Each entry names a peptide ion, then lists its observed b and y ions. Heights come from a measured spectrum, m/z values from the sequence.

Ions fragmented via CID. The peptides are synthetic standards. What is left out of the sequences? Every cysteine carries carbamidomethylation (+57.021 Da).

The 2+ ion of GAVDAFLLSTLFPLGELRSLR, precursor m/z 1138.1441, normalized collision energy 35
644.420;4.0 y5
674.351;2.0 b7
744.930;2.0 y13^2
787.435;2.0 b8
801.472;2.0 y14^2
830.484;1.0 y7
858.014;2.0 y15^2
931.549;3.0 y16^2
967.067;100.0 y17^2
1024.581;6.0 y18^2
1040.621;7.0 y9
1074.115;2.0 y19^2
1109.633;2.0 y20^2
1187.690;5.0 y10
1300.774;2.0 y11
1332.720;2.0 b13
1401.821;3.0 y12
1488.853;4.0 y13
1601.937;3.0 y14
1901.053;2.0 b18

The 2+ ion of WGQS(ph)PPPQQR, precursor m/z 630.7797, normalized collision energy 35
244.108;2.0 b2
303.178;4.0 y2
313.174;3.0 y5^2
361.701;8.0 y6^2
372.167;3.0 b3
431.236;2.0 y3
509.229;3.0 y8^2
528.289;10.0 y4
537.740;3.0 y9^2
539.165;10.0 b4
625.342;5.0 y5
722.394;100.0 y6
889.393;6.0 y7
958.382;1.0 b8
1074.473;1.0 y9
1086.440;1.0 b9

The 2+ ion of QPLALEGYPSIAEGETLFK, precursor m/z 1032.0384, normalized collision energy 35
294.181;2.5 y2
508.313;5.0 y4
523.324;2.5 b5
652.366;3.8 b6
694.377;7.5 y6
709.388;2.5 b7
823.420;5.0 y7
827.422;7.5 y15^2
862.941;1.2 y16^2
872.451;17.5 b8
894.457;15.0 y8
919.483;2.5 y17^2
968.009;2.5 y18^2
969.504;1.2 b9
1007.541;2.5 y9
1094.573;3.8 y10
1169.620;2.5 b11
1191.626;100.0 y11
1354.689;8.8 y12
1369.700;1.2 b13
1411.710;28.8 y13
1540.753;15.0 y14
1653.837;2.5 y15

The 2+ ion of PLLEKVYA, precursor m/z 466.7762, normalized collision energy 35
211.144;35.0 b2
253.118;18.0 y2
324.228;7.0 b3
418.250;3.0 y7^2
422.252;59.0 b7^2
453.271;8.0 b4
480.282;5.0 y4
581.366;7.0 b5
609.324;21.0 y5
680.434;15.0 b6
722.408;100.0 y6
835.492;11.0 y7
843.497;8.0 b7

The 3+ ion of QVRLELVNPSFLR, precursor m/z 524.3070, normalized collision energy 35
288.203;2.1 y2
310.182;59.6 y5^2
367.203;59.6 y6^2
370.227;8.5 b6^2
416.737;12.8 y7^2
419.761;55.3 b7^2
435.271;6.4 y3
473.279;2.1 y8^2
476.782;100.0 b8^2
497.319;14.9 b4
568.825;4.3 b10^2
619.356;87.3 y5
626.362;4.3 b5
672.393;4.3 y11^2
721.928;8.5 y12^2
733.399;46.8 y6
739.446;21.3 b6
838.515;31.9 b7
952.557;12.8 b8

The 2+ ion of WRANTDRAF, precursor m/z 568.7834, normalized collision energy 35
166.086;6.7 y1
237.123;4.0 y2
254.629;2.7 y4^2
305.153;2.7 y5^2
343.188;17.3 b2
372.675;2.7 b6^2
393.224;94.7 y3
397.693;4.0 y7^2
414.225;4.0 b3
450.725;73.3 b7^2
475.744;9.3 y8^2
486.244;37.3 b8^2
508.251;6.7 y4
528.268;9.3 b4
609.299;6.7 y5
629.315;5.3 b5
723.342;12.0 y6
744.342;100.0 b6
794.379;61.3 y7
971.481;6.7 b8

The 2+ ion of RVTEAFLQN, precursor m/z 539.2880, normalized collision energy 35
243.637;17.0 b4^2
256.177;2.0 b2
261.119;24.0 y2
352.690;10.0 b6^2
357.224;12.0 b3
374.203;33.0 y3
409.232;64.0 b7^2
473.261;36.0 b8^2
486.267;13.0 b4
521.272;39.0 y4
557.304;35.0 b5
592.309;7.0 y5
704.373;100.0 b6
721.352;4.0 y6
817.457;86.0 b7
822.399;2.0 y7
945.515;92.0 b8

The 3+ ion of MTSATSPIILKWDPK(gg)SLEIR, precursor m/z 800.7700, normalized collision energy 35
233.095;5.0 b2
288.203;14.0 y2
320.127;1.0 b3
391.165;4.0 b4
417.246;4.0 y3
430.253;6.0 y6^2
478.780;83.0 y7^2
492.212;5.0 b5
530.330;5.0 y4
536.293;9.0 y8^2
572.326;2.0 b11^2
579.244;5.0 b6
617.362;12.0 y5
629.333;8.0 y9^2
665.365;5.0 b12^2
676.297;2.0 b7
693.380;11.0 y10^2
722.879;9.0 b13^2
749.922;23.0 y11^2
771.405;9.0 b14^2
789.381;48.0 b8
806.464;6.0 y12^2
859.500;6.0 y6
863.007;6.0 y13^2
892.474;5.0 b15^2
902.465;4.0 b9
911.533;100.0 y14^2
935.990;3.0 b16^2
955.049;54.0 y15^2
956.552;69.0 y7
992.532;4.0 b17^2
1005.573;59.0 y16^2
1015.549;6.0 b10
1041.091;47.0 y17^2
1057.054;6.0 b18^2
1071.579;13.0 y8
1084.607;90.0 y18^2
1113.596;4.0 b19^2
1135.131;63.0 y19^2
1143.644;4.0 b11
1257.659;12.0 y9
1329.724;3.0 b12
1385.754;3.0 y10
1444.750;17.0 b13
1498.838;1.0 y11

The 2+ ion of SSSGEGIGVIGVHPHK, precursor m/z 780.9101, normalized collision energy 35
284.172;8.0 y2
381.224;32.0 y3
448.167;5.0 b5
505.189;4.0 b6
518.283;16.0 y4
557.330;7.0 y11^2
617.352;8.0 y5
618.273;11.0 b7
621.851;4.0 y12^2
639.328;5.0 b14^2
650.362;13.0 y13^2
674.373;60.0 y6
675.294;16.0 b8
693.878;23.0 y14^2
707.857;18.0 b15^2
737.394;6.0 y15^2
774.363;4.0 b9
787.457;22.0 y7
886.526;12.0 y8
887.447;15.0 b10
943.547;100.0 y9
944.468;27.0 b11
1043.537;13.0 b12
1056.631;12.0 y10
1113.653;32.0 y11
1180.596;64.0 b13
1277.648;1.0 b14
1299.717;2.0 y13
1386.749;2.0 y14
1414.707;6.0 b15

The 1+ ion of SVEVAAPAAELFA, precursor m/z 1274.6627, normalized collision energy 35
557.293;3.0 b6
718.377;54.0 y7
789.414;16.0 y8
796.420;7.0 b9
860.451;6.0 y9
925.463;18.0 b10
959.520;7.0 y10
1038.547;71.0 b11
1088.562;7.0 y11
1185.615;100.0 b12

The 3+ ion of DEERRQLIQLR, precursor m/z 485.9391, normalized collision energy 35
175.119;44.4 y1
288.203;33.3 y2
343.664;44.4 b5^2
407.694;22.2 b6^2
416.262;100.0 y3
464.236;77.8 b7^2
520.778;22.2 b8^2
529.346;100.0 y4
530.221;33.3 b4
584.807;55.5 b9^2
641.349;66.6 b10^2
642.430;55.5 y5
686.322;33.3 b5
770.488;33.3 y6

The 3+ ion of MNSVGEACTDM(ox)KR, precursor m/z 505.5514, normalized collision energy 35
225.628;1.0 y3^2
246.091;14.0 b2
333.123;4.0 b3
432.191;3.0 b4
449.199;6.0 y7^2
450.249;2.0 y3
489.213;4.0 b5
513.721;1.0 y8^2
542.232;66.0 y9^2
591.766;25.0 y10^2
635.282;100.0 y11^2
692.303;66.0 y12^2